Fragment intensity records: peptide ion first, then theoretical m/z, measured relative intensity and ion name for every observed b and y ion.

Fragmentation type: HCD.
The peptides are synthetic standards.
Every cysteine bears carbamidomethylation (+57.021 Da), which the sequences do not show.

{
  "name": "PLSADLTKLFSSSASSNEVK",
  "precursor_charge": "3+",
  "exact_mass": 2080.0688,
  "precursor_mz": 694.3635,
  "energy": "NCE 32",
  "mz": [147.113, 211.144, 246.181, 298.176, 484.240, 489.267, 576.299, 597.324, 663.331, 692.359, 698.372, 734.368, 742.883, 799.425, 821.400, 826.467, 856.939, 892.457, 908.432, 918.455, 935.973, 992.515, 995.464, 1142.532, 1255.616],
  "intensity": [30, 71, 24, 24, 21, 15, 19, 6, 31, 15, 7, 29, 12, 25, 38, 6, 14, 21, 44, 13, 100, 30, 76, 77, 29],
  "annotation": ["y1", "b2", "y2", "b3", "b5", "y4", "y5", "b6", "y6", "y13(2+)", "b7", "y7", "y14(2+)", "y15(2+)", "y8", "b8", "y16(2+)", "y17(2+)", "y9", "b18(2+)", "y18(2+)", "y19(2+)", "y10", "y11", "y12"]
}

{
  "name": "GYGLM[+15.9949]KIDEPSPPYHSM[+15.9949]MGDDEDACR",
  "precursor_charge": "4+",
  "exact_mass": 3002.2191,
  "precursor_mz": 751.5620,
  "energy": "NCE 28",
  "mz": [175.119, 221.092, 278.114, 406.187, 512.244, 521.214, 560.771, 599.561, 604.287, 650.256, 660.922, 666.328, 720.253, 765.283, 779.412, 850.311, 871.684, 894.439, 898.837, 928.385, 937.332, 942.353, 968.434, 990.880, 1023.482, 1207.566],
  "intensity": [4, 12, 12, 9, 5, 6, 5, 46, 7, 7, 21, 3, 4, 7, 5, 27, 6, 10, 100, 20, 6, 17, 7, 21, 35, 7],
  "annotation": ["y1", "b2", "b3", "y3", "b9(2+)", "y4", "b10(2+)", "y15(3+)", "b11(2+)", "y5", "y17(3+)", "b6", "y12(2+)", "y6", "b7", "y14(2+)", "y22(3+)", "b8", "y15(2+)", "y24(3+)", "y8", "y16(2+)", "b17(2+)", "y17(2+)", "b9", "b11"]
}

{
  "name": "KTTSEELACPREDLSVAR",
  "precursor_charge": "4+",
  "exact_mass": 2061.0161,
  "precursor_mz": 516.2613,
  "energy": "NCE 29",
  "mz": [175.119, 230.150, 246.156, 274.140, 331.198, 338.661, 345.224, 348.193, 395.203, 395.209, 401.536, 418.230, 425.212, 425.215, 430.722, 432.257, 462.910, 521.786, 545.341, 547.272, 601.801, 637.314, 637.320, 645.314, 660.367, 676.315, 693.862, 758.383, 759.349, 789.399, 789.410, 815.891, 859.407, 860.436],
  "intensity": [9, 1, 7, 1, 2, 2, 7, 1, 1, 1, 3, 3, 1, 1, 1, 13, 2, 65, 4, 13, 52, 100, 100, 2, 3, 32, 26, 7, 9, 12, 12, 2, 2, 6],
  "annotation": ["y1", "b2", "y2", "b5(2+)", "b3", "b6(2+)", "y3", "y9(3+)", "b7(2+)", "y7(2+)", "y10(3+)", "b4", "b11(3+)", "y11(3+)", "b8(2+)", "y4", "y12(3+)", "y9(2+)", "y5", "b5", "y10(2+)", "b11(2+)", "y11(2+)", "y17(3+)", "y6", "b6", "y12(2+)", "y13(2+)", "b13(2+)", "b7", "y7", "b14(2+)", "b15(2+)", "b8"]
}

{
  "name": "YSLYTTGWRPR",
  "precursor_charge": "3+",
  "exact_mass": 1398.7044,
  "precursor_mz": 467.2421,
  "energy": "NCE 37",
  "mz": [175.119, 251.103, 272.172, 307.680, 336.190, 364.187, 386.714, 428.273, 437.238, 518.770, 575.312, 614.352, 618.828, 671.374, 772.421, 873.469, 1036.532],
  "intensity": [19, 19, 34, 2, 8, 5, 18, 2, 50, 100, 63, 4, 75, 14, 17, 21, 9],
  "annotation": ["y1", "b2", "y2", "y4(2+)", "y5(2+)", "b3", "y6(2+)", "y3", "y7(2+)", "y8(2+)", "y9(2+)", "y4", "y10(2+)", "y5", "y6", "y7", "y8"]
}

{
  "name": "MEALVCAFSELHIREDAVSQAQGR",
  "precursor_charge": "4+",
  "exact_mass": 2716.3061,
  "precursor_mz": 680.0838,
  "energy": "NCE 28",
  "mz": [175.119, 261.090, 332.127, 360.199, 431.236, 445.212, 544.280, 559.295, 608.805, 646.327, 658.313, 665.347, 672.008, 720.347, 725.352, 733.877, 745.395, 758.375, 790.419, 816.432, 819.748, 854.940, 862.763, 898.456, 971.990, 1007.509, 1087.524, 1137.058],
  "intensity": [7, 100, 78, 4, 9, 17, 6, 7, 18, 20, 4, 20, 8, 10, 79, 34, 5, 46, 37, 20, 31, 18, 6, 61, 62, 54, 60, 9],
  "annotation": ["y1", "b2", "b3", "y3", "y4", "b4", "b5", "y5", "y11(2+)", "y6", "b17(3+)", "y12(2+)", "y18(3+)", "b19(3+)", "y19(3+)", "y13(2+)", "y7", "y20(3+)", "y14(2+)", "y8", "y22(3+)", "y15(2+)", "y23(3+)", "y16(2+)", "y17(2+)", "y18(2+)", "y19(2+)", "y20(2+)"]
}

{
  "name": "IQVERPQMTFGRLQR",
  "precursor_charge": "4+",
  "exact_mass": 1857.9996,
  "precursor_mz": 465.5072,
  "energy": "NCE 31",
  "mz": [175.119, 242.150, 315.196, 388.730, 411.889, 416.262, 439.254, 463.923, 470.261, 504.774, 506.937, 539.960, 562.303, 568.803, 582.646, 617.330, 722.380, 776.453, 809.436],
  "intensity": [5, 9, 1, 1, 1, 1, 1, 7, 1, 2, 13, 100, 1, 1, 73, 9, 2, 1, 1],
  "annotation": ["y1", "b2", "y5(2+)", "y6(2+)", "y10(3+)", "y3", "y7(2+)", "y11(3+)", "b4", "y8(2+)", "y12(3+)", "y13(3+)", "b14(3+)", "y9(2+)", "y14(3+)", "y10(2+)", "b12(2+)", "y6", "y13(2+)"]
}

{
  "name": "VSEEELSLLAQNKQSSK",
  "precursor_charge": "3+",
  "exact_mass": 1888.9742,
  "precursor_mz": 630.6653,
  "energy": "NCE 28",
  "mz": [147.113, 187.108, 234.145, 316.150, 321.177, 410.220, 445.193, 445.738, 449.235, 502.280, 558.822, 574.235, 577.330, 602.338, 658.880, 691.373, 723.402, 787.923, 819.432, 852.444, 890.469, 895.960, 1003.553, 1116.637, 1203.669, 1316.753],
  "intensity": [3, 30, 3, 3, 6, 1, 3, 6, 3, 7, 8, 1, 2, 28, 24, 5, 29, 43, 8, 70, 16, 100, 8, 3, 5, 1],
  "annotation": ["y1", "b2", "y2", "b3", "y3", "y7(2+)", "b4", "y8(2+)", "y4", "y9(2+)", "y10(2+)", "b5", "y5", "y11(2+)", "y12(2+)", "y6", "y13(2+)", "y14(2+)", "y7", "y15(2+)", "y8", "y16(2+)", "y9", "y10", "y11", "y12"]
}